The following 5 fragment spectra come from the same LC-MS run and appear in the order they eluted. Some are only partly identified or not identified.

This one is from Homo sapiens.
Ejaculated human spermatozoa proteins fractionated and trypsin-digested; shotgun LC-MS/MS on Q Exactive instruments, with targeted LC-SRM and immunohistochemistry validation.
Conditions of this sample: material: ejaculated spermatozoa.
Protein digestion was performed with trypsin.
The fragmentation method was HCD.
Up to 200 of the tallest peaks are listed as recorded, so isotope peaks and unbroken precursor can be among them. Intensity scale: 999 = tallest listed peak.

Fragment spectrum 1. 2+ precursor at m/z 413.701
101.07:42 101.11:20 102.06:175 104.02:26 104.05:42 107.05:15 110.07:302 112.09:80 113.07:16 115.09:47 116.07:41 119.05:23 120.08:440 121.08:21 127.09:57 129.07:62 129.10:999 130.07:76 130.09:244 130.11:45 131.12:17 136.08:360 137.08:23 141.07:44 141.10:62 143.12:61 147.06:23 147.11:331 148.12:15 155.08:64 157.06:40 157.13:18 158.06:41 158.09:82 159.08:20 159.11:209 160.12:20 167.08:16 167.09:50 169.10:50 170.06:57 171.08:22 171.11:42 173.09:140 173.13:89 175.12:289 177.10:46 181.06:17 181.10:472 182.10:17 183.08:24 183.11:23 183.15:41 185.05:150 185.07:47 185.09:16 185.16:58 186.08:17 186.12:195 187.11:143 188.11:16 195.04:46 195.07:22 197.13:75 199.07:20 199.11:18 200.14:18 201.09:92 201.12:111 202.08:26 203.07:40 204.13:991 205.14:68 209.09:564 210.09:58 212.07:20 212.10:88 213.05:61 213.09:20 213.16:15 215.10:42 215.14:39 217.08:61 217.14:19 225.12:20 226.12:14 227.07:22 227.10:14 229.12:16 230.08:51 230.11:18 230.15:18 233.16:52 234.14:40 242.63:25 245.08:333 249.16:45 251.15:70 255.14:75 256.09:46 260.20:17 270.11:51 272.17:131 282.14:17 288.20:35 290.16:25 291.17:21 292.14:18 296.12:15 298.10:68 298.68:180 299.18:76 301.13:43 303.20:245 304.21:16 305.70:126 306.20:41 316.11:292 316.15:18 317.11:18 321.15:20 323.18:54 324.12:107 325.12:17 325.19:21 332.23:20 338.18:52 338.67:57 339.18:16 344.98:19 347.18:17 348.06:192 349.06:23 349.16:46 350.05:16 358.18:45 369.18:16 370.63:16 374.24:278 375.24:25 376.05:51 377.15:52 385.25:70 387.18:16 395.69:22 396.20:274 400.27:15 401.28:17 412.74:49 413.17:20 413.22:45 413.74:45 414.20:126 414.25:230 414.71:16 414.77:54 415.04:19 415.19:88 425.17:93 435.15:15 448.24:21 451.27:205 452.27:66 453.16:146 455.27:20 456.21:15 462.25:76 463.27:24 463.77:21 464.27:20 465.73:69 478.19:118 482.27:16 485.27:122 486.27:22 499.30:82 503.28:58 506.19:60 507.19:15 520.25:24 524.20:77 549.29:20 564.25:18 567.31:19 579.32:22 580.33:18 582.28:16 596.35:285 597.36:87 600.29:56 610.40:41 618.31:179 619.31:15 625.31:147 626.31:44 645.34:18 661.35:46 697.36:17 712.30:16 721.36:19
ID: [-17.0265]-QPDEAVGK
Est. probability: 99%
Modified residues: cyclisation to pyroglutamate on the N-terminus | Matched intensity: 40% | Protein's organism: Homo sapiens
What each peak is: 129.10 (y1-H2O), 204.13 (y2), 209.09 (b2), 181.10 (a2), 147.11 (y1), 316.11 (DEA internal), 374.24 (y4), 303.20 (y3), 130.09 (y1-NH3), 186.12 (y2-H2O), 618.31 (y6), 102.06 (imm E), 453.16 (b4), 187.11 (y2-NH3), 485.27 (y5-H2O), 324.12 (b3), 425.17 (a4), 524.20 (b5), 298.10 (DEA-H2O internal), 205.14 (y2 M+1), 506.19 (b5-H2O), 503.28 (y5), 210.09 (b2 M+1), 600.29 (y6-H2O), 130.11 (y1-H2O M+1), 358.18 (y7++), 101.07 (imm Q), 375.24 (y4 M+1), 486.27 (y5-H2O M+1), 413.17 (PDEA internal), 101.11 (imm K), 317.11 (DEA internal M+1), 182.10 (a2 M+1), 325.12 (b3 M+1), 188.11 (y2-NH3 M+1), 304.21 (y3 M+1), 507.19 (b5-H2O M+1), 296.12 (a3), 435.15 (b4-H2O), 619.31 (y6 M+1), 148.12 (y1 M+1)

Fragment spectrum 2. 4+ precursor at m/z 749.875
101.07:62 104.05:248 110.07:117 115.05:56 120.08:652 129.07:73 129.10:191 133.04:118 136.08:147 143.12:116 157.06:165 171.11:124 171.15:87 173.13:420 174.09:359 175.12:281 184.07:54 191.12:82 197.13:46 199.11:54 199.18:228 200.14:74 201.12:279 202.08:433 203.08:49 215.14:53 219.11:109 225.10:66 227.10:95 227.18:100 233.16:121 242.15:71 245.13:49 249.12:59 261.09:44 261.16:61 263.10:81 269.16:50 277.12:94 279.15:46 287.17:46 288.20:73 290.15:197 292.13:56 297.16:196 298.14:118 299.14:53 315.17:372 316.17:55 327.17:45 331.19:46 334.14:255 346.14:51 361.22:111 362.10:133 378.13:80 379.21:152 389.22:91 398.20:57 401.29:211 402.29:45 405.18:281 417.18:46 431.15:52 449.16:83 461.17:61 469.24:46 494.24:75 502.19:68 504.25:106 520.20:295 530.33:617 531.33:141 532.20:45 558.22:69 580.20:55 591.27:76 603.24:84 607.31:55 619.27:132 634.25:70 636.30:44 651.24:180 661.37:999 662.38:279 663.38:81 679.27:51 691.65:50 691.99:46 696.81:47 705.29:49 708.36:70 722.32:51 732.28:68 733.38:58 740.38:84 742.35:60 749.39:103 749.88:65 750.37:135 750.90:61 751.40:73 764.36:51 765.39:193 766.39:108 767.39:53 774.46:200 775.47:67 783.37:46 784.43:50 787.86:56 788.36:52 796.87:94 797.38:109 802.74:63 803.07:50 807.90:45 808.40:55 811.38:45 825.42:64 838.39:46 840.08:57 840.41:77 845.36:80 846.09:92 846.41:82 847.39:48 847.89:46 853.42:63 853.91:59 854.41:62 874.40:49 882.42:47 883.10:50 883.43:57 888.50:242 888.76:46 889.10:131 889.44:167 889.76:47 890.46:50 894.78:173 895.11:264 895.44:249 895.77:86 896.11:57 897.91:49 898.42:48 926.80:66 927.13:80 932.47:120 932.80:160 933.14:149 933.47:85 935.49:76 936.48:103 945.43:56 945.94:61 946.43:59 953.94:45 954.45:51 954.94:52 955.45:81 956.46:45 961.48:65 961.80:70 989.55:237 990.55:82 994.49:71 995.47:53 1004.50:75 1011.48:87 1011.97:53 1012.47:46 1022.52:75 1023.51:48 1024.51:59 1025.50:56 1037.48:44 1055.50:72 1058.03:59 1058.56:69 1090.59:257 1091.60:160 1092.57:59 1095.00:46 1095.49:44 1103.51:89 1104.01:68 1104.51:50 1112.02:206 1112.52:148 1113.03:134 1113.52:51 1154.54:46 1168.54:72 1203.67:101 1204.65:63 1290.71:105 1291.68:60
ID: NSLFEYQKN[+0.9840]NKDSHSLTTNIMEILR
Est. probability: 50%
Next best: NSLFEYQ[+0.9840]KNNKDSHSLTTNIMEILR, probability 30%; NSLFEYQKNN[+0.9840]KDSHSLTTNIMEILR, probability 15%
Localization is not certain.
Protein's organism: Homo sapiens
What each peak is, assuming the first: 661.37 (y5), 120.08 (imm F), 530.33 (y4), 202.08 (b2), 173.13 (SL-CO internal), 315.17 (b3), 174.09 (a2), 175.12 (y1), 662.38 (y5 M+1), 201.12 (SL internal), 895.11 (y22+++ M+1), 1090.59 (y9), 895.44 (y22+++ M+2), 104.05 (imm M), 888.50 (y7), 989.55 (y8), 199.18 (IL-CO internal), 401.29 (y3), 1112.02 (b19++), 774.46 (y6), 297.16 (b3-H2O), 894.78 (y22+++), 932.80 (y23+++ M+1), 1091.60 (y9 M+1), 933.14 (y23+++ M+2), 1112.52 (b19++ M+1), 136.08 (imm Y), 531.33 (y4 M+1), 1113.03 (b19++ M+2), 233.16 (LF-CO internal), 932.47 (y23+++), 298.14 (b3-NH3), 110.07 (imm H), 1290.71 (y11), 936.48 (y16++), 1203.67 (y10), 227.18 (IL internal), 277.12 (FE internal), 1103.51 (b19-NH3++), 895.77 (y22+++ M+3), 933.47 (y23+++ M+3), 990.55 (y8 M+1), 663.38 (y5 M+2), 845.36 (b14-NH3++), 591.27 (b5), 288.20 (y2), 1104.01 (b19-NH3++ M+1), 225.10 (SH internal), 961.48 (y24+++), 749.88 (parent++++), 802.74 (y20+++), 101.07 (imm Q), 854.41 (b14++ M+1), 261.16 (LF internal), 1058.03 (y18++), 853.91 (b14++), 249.12 (FE-CO internal), 292.13 (YQ internal), 945.43 (b16-NH3++), 316.17 (b3 M+1), 184.07 (b2-H2O), 215.14 (LT internal), 299.14 (b3-NH3 M+1), 995.47 (b17-H2O++), 1113.52 (b19++ M+3), 1104.51 (b19-NH3++ M+2), 803.07 (y20+++ M+1), 203.08 (b2 M+1), 287.17 (a3), 197.13 (LT-H2O internal), 331.19 (y5++), 953.94 (b16++), 402.29 (y3 M+1), 261.09 (ME internal), 636.30 (b16+++)

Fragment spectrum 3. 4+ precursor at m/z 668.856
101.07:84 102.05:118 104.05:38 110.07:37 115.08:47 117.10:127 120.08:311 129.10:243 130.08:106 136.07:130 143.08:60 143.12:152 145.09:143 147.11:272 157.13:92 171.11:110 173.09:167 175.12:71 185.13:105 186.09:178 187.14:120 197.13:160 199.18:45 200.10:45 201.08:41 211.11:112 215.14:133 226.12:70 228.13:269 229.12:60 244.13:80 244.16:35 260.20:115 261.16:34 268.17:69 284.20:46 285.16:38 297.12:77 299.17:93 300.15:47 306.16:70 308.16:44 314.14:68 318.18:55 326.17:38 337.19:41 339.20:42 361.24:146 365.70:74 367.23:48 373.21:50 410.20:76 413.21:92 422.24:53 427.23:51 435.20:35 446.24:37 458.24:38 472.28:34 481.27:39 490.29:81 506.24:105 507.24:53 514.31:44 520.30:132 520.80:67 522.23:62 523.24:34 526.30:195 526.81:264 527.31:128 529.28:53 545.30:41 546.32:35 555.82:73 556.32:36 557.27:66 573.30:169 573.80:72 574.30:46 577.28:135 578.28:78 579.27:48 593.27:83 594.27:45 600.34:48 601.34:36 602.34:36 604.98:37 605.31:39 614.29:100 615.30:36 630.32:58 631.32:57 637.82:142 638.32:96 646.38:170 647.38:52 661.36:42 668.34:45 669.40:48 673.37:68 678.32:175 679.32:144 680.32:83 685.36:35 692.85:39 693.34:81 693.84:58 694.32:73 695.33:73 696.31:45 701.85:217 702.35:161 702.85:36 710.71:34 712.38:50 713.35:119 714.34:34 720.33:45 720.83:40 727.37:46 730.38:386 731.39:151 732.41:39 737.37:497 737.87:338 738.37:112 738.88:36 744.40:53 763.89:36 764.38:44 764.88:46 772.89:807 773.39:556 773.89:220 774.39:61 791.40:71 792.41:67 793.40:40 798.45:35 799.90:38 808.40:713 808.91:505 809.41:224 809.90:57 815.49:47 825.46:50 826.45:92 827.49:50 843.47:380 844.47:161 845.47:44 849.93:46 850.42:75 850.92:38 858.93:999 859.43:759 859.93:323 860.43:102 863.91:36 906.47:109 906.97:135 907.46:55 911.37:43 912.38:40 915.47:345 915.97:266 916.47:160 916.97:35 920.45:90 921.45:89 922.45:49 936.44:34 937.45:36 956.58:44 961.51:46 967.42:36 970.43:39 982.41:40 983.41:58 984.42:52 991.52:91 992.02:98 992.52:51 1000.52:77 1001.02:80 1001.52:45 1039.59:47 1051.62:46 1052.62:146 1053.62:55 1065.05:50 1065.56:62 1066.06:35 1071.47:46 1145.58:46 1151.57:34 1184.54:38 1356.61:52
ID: VQGQLFGILTAAAQEGGRNDGVETIK
Est. probability: 99%
Modified residues: none | Matched intensity: 67% | Protein's organism: Homo sapiens
What each peak is: 858.93 (y17++), 772.89 (y15++), 859.43 (y17++ M+1), 808.40 (y16++), 773.39 (y15++ M+1), 808.91 (y16++ M+1), 737.37 (y14++), 730.38 (b7), 843.47 (b8), 915.47 (y18++), 737.87 (y14++ M+1), 859.93 (y17++ M+2), 120.08 (imm F), 147.11 (y1), 228.13 (b2), 915.97 (y18++ M+1), 809.41 (y16++ M+2), 773.89 (y15++ M+2), 701.85 (y13++), 526.30 (b5), 186.09 (QG internal), 646.38 (y6), 573.30 (y11++), 173.09 (TA internal), 702.35 (y13++ M+1), 844.47 (b8 M+1), 197.13 (LT-H2O internal), 916.47 (y18++ M+2), 731.39 (b7 M+1), 361.24 (y3), 637.82 (y12++), 906.97 (y18-H2O++ M+1), 215.14 (LT internal), 187.14 (LT-CO internal), 713.35 (b7-NH3), 102.05 (imm E), 260.20 (y2), 211.11 (b2-NH3), 738.37 (y14++ M+2), 171.11 (GI internal), 906.47 (y18-H2O++), 130.08 (y1-NH3), 860.43 (y17++ M+3), 992.02 (y20-H2O++ M+1), 638.32 (y12++ M+1), 299.17 (GQL internal), 413.21 (b4), 826.45 (b8-NH3), 991.52 (y20-H2O++), 101.07 (imm Q), 693.34 (y13-NH3++), 490.29 (y4), 244.13 (TAA internal), 1001.02 (y20++ M+1), 1000.52 (y20++), 850.42 (y17-NH3++), 573.80 (y11++ M+1), 226.12 (TAA-H2O internal), 314.14 (QGQ internal), 1065.56 (y21-H2O++ M+1), 774.39 (y15++ M+3), 693.84 (y13-NH3++ M+1), 809.90 (y16++ M+3), 318.18 (LFG internal), 907.46 (y18-H2O++ M+2), 647.38 (y6 M+1), 992.52 (y20-H2O++ M+2), 427.23 (QGQL internal), 1065.05 (y21-H2O++), 712.38 (b7-H2O), 825.46 (b8-H2O), 1039.59 (b10-H2O), 574.30 (y11++ M+2), 284.20 (GIL internal), 849.93 (y17-H2O++), 1145.58 (y11), 200.10 (AQ internal), 845.47 (b8 M+2), 692.85 (y13-H2O++), 285.16 (b3), 850.92 (y17-NH3++ M+1), 799.90 (y16-NH3++), 446.24 (GQLF internal), 738.88 (y14++ M+3), 702.85 (y13++ M+2), 916.97 (y18++ M+3), 1066.06 (y21-H2O++ M+2), 261.16 (LF internal), 472.28 (y4-H2O)

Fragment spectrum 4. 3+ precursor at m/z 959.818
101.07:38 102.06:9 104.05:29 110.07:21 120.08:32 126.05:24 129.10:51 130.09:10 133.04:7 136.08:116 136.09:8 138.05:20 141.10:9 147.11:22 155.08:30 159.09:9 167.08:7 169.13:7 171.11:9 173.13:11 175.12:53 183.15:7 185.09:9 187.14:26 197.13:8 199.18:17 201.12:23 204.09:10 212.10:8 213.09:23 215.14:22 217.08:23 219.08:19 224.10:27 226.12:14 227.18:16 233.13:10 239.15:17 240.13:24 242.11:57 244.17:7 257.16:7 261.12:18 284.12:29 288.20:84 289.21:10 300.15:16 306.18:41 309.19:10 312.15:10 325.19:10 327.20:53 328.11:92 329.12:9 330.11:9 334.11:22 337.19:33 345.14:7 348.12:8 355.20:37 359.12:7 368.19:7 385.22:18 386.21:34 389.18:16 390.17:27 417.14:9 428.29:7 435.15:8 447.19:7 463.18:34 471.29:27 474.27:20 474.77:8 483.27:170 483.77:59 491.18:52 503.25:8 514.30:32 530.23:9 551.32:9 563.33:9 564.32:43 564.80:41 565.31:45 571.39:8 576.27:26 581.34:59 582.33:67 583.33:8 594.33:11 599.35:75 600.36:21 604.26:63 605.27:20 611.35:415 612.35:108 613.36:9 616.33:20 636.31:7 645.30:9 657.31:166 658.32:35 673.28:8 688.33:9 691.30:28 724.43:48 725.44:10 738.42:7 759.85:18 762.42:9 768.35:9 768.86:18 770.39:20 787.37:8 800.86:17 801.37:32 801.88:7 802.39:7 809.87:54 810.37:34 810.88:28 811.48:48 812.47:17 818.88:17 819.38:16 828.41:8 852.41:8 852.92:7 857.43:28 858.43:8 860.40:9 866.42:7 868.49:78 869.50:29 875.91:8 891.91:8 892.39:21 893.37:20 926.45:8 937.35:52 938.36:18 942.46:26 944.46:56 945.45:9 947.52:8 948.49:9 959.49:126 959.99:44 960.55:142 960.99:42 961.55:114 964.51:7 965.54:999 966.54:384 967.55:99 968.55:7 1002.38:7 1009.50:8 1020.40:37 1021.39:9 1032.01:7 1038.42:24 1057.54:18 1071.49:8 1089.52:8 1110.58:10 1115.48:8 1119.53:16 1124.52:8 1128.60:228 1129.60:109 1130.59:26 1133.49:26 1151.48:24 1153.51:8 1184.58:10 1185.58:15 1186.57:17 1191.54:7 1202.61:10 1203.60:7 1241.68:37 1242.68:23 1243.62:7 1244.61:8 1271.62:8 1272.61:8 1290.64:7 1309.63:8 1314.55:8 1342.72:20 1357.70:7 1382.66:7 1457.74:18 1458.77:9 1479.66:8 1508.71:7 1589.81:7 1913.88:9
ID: QKQTLPDDYLSMDTLYPGSLPPELR
Est. probability: 99%
Modified residues: none | Matched intensity: 66% | Protein's organism: Homo sapiens
What each peak is: 965.54 (y9), 611.35 (y5), 966.54 (y9 M+1), 1128.60 (y10), 483.27 (y9++), 136.08 (imm Y), 1129.60 (y10 M+1), 612.35 (y5 M+1), 967.55 (y9 M+2), 328.11 (PDD internal), 288.20 (y2), 868.49 (y8), 599.35 (b5), 582.33 (b5-NH3), 604.26 (PDDYL internal), 483.77 (y9++ M+1), 581.34 (b5-H2O), 242.11 (PGS internal), 809.87 (b14-H2O++), 175.12 (y1), 491.18 (PDDY internal), 724.43 (y6), 811.48 (y7), 564.80 (y10++), 306.18 (y5++), 101.07 (a1), 1241.68 (y11), 355.20 (PGSL internal), 514.30 (y4), 120.08 (b2-H2O++), 155.08 (PG internal), 104.05 (imm M), 869.50 (y8 M+1), 471.29 (KQTL internal), 224.10 (PGS-H2O internal), 187.14 (TL-CO internal), 240.13 (b2-NH3), 217.08 (DT internal), 213.09 (PD internal), 201.12 (LS internal), 1242.68 (y11 M+1), 334.11 (SMD internal), 215.14 (TL internal), 600.36 (b5 M+1), 474.27 (y9-H2O++), 219.08 (SM internal), 385.22 (b3), 759.85 (b13-NH3++), 261.12 (YP internal), 818.88 (b14++), 1186.57 (b10-NH3 M+1), 239.15 (b2-H2O), 812.47 (y7 M+1), 1185.58 (b10-NH3), 173.13 (LS-CO internal), 594.33 (y5-NH3), 233.13 (YP-CO internal), 725.44 (y6 M+1), 289.21 (y2 M+1), 1202.61 (b10), 1184.58 (b10-H2O), 1110.58 (y10-H2O), 330.11 (MDT-H2O internal), 329.12 (PDD internal M+1), 185.09 (PD-CO internal), 768.35 (b13++), 102.06 (imm E), 613.36 (y5 M+2), 1089.52 (b9), 1271.62 (b11-H2O), 348.12 (MDT internal), 474.77 (y9-H2O++ M+1), 197.13 (TL-H2O internal), 926.45 (b8), 435.15 (SMDT internal), 947.52 (y9-H2O), 583.33 (b5-NH3 M+1), 1272.61 (b11-NH3), 636.31 (b11-H2O++), 1203.60 (b10 M+1), 866.42 (b15-H2O++), 368.19 (b3-NH3), 968.55 (y9 M+3), 257.16 (b2), 447.19 (LSMD internal)

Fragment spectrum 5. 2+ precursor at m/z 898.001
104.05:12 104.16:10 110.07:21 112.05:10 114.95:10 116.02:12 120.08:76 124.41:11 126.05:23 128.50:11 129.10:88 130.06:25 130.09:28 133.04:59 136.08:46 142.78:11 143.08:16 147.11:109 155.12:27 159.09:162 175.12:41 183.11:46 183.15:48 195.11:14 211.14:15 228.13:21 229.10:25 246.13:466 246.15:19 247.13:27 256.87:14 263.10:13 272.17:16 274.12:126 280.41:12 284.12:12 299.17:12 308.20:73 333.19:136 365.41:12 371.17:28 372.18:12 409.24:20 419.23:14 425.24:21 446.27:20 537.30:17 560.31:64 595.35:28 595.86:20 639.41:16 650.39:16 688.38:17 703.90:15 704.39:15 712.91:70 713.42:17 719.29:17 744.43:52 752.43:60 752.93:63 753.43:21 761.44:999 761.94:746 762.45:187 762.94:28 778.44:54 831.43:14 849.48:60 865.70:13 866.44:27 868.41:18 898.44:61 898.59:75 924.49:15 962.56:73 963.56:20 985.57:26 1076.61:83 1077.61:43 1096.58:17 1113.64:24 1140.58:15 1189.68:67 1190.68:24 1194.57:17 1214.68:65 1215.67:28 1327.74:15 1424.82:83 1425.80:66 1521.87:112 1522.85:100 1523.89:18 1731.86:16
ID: C[+57.0215]LPPLTQLQAINLWK
Est. probability: 99%
Modified residues: carbamidomethylation on C1 | Matched intensity: 70% | Protein's organism: Homo sapiens
What each peak is: 761.44 (y13++), 761.94 (y13++ M+1), 246.13 (a2), 762.45 (y13++ M+2), 159.09 (imm W), 333.19 (y2), 274.12 (b2), 1521.87 (y13), 147.11 (y1), 129.10 (y1-H2O), 1424.82 (y12), 308.20 (LPP internal), 712.91 (y12++), 1214.68 (y10), 560.31 (y4), 752.93 (y13-NH3++), 752.43 (y13-H2O++), 133.04 (a1), 183.15 (LP-CO internal), 130.09 (y1-NH3), 371.17 (b3), 247.13 (a2 M+1), 985.57 (y8), 1113.64 (y9), 228.13 (IN internal), 753.43 (y13-NH3++ M+1), 446.27 (y3), 409.24 (PPLT internal), 537.30 (PPLTQ internal), 650.39 (PPLTQL internal), 703.90 (y12-H2O++), 211.14 (LP internal), 195.11 (PP internal), 299.17 (AIN internal), 372.18 (b3 M+1)